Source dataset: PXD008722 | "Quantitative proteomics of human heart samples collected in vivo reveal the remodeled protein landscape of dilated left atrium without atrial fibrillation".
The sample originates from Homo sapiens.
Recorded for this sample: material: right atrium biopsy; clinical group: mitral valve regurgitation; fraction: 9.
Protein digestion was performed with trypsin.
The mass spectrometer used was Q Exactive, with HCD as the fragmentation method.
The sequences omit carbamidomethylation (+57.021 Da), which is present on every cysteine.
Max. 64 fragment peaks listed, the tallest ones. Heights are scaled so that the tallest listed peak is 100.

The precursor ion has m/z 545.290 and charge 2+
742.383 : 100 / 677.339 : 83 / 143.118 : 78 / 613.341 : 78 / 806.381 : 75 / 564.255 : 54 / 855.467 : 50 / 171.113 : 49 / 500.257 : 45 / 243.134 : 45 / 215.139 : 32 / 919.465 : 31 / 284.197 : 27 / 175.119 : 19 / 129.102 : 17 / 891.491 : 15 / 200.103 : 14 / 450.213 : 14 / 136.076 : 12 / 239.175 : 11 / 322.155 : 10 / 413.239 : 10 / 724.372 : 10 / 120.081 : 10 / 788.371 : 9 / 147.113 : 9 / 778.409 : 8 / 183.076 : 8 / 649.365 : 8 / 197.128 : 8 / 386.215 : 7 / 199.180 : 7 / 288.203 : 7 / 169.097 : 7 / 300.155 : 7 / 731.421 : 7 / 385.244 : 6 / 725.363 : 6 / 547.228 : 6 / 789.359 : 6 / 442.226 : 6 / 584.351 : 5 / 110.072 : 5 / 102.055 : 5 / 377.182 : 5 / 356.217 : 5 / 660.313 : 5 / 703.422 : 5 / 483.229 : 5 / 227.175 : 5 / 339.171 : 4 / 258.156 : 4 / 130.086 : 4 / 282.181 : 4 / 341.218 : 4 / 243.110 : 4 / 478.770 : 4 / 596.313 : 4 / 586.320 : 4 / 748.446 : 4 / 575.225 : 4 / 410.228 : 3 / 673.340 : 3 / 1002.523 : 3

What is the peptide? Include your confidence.
GLLELNQM[+15.9949]R - high, 99%

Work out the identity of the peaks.
imm. E 102.06
a2 143.12
b2 171.11
y1 175.12
internal LL-CO 199.18
internal LE-CO 215.14
internal LL 227.18
internal NQ 243.11
internal LE 243.13
y2-CH4SO 258.16
b3 284.20
y2 322.16
y5++ 339.17
internal LLE 356.22
a4 385.24
y3-CH4SO 386.22
b4 413.24
y3 450.21
y4-CH4SO 500.26
y4-NH3 547.23
y4 564.26
y5-CH4SO 613.34
y5-NH3 660.31
y5 677.34
y6-CH4SO 742.38
y6-H2O 788.37
y6-NH3 789.36
y6 806.38
y7-CH4SO 855.47
y7 919.47
Likely co-fragmented peptide: AQLEFNQIK (2+), giving y1 147.11, b2 200.10, b4 442.23, y5 649.37, y6 778.41, y7 891.49